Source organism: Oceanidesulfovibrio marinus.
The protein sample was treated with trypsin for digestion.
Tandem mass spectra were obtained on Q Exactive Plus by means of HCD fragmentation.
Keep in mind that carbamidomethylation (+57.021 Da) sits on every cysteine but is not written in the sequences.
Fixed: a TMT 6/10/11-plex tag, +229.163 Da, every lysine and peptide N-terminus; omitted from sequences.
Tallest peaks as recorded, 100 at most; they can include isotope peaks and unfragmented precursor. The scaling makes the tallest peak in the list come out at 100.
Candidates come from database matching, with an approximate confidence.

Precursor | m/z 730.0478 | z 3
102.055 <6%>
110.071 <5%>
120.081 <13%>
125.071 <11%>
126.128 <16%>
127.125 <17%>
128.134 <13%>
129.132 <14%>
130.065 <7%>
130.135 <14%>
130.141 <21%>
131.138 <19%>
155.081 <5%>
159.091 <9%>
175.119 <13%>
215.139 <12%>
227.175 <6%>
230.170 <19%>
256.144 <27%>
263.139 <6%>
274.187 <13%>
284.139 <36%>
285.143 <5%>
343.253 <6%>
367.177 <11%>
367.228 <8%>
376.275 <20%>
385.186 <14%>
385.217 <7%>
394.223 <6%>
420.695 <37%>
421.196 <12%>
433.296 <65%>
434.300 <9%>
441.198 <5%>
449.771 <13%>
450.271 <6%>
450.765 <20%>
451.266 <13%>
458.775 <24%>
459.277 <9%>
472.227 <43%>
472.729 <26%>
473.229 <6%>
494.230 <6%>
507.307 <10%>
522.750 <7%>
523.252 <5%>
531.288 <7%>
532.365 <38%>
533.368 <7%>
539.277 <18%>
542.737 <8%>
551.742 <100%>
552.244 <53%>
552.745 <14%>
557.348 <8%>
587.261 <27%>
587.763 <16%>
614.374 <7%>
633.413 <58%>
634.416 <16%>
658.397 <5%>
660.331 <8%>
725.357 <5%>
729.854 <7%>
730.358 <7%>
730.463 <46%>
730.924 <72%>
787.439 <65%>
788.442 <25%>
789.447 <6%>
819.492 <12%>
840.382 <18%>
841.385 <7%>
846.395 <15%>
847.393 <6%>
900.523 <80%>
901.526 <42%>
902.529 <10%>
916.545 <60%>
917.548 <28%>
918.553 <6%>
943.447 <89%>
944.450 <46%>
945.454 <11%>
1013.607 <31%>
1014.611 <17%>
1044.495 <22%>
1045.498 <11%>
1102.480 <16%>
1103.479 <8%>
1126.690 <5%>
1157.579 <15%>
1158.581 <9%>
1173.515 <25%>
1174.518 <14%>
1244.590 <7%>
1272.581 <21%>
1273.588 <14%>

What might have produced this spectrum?
HGDWDFDAVPWTVGK
ID confidence: high, 99%
Runners-up: -

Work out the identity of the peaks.
y1 (376.275); y2 (433.296); y3 (532.365); y4 (633.413); y5 (819.492); y6 (916.545); y6^2 (458.775); b1 (367.228); b3 (539.277); b4 (725.357); b5 (840.382); b5^2 (420.695); b6^2 (494.230); b7 (1102.480); b7^2 (551.742); b8 (1173.515); b8^2 (587.261); b9 (1272.581); y6-H2O^2 (449.771); b7-H2O^2 (542.737); a9 (1244.590); PW-CO internal (256.144); PW internal (284.139); PWT-H2O internal (367.177); PWT internal (385.186); immonium H (110.071); immonium F (120.081); immonium W (159.091); intact tag (230.170); reporter ion (126.128); reporter ion (127.125); reporter ion (128.134); reporter ion (129.132); reporter ion (130.135); reporter ion (130.141); reporter ion (131.138); PW internal iso1 (285.143); b5^2 iso1 (421.196); y2 iso1 (434.300); y6-H2O^2 iso1 (450.271); y6^2 iso1 (459.277); y3 iso1 (533.368); b7^2 iso1 (552.244); b7^2 iso2 (552.745); b8^2 iso1 (587.763); y4 iso1 (634.416); b5 iso1 (841.385); y6 iso1 (917.548); y6 iso2 (918.553); b7 iso1 (1103.479); b8 iso1 (1174.518); b9 iso1 (1273.588)